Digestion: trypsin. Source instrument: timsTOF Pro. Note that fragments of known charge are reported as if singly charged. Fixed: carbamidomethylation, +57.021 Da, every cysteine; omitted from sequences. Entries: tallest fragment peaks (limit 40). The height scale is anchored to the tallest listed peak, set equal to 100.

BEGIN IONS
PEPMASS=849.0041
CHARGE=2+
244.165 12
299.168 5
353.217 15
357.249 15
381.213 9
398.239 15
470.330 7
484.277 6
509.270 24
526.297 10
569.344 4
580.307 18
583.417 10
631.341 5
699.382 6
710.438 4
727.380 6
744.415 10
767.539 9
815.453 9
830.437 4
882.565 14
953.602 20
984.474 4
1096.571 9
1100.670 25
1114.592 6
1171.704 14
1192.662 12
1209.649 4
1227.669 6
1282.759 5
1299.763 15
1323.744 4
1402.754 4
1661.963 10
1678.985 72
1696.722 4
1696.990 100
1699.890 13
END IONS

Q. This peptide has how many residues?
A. 16 residues long.

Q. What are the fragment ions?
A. 244.165 is y2 | 357.249 is y3 | 470.330 is y4 | 583.417 is y5 | 767.539 is y7 | 882.565 is y8 | 953.602 is y9 | 1100.670 is y10 | 1171.704 is y11 | 1299.763 is y12 | 299.168 is b3 | 398.239 is b4 | 526.297 is b5 | 1114.592 is b11 | 1227.669 is b12 | 381.213 is b4-NH3 | 509.270 is b5-NH3 | 580.307 is b6-NH3 | 727.380 is b7-NH3 | 984.474 is b10-NH3 | 1096.571 is b11-H2O | 1209.649 is b12-H2O | 1323.744 is b13-NH3 | 1696.990 is prec

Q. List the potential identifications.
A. QLGVQAFADALLIIPK 99%

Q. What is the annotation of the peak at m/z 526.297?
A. The peak at m/z 526.297 is the ion b5, which here means the first 5 residues (QLGVQ), charge 1+.

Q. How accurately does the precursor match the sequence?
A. From the calculated m/z, 849.0034, an error of +0.8 ppm follows.

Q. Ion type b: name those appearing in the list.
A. b3, b4, b5, b11 and b12.

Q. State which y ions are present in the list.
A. y2, y3, y4, y5, y7, y8, y9, y10, y11 and y12.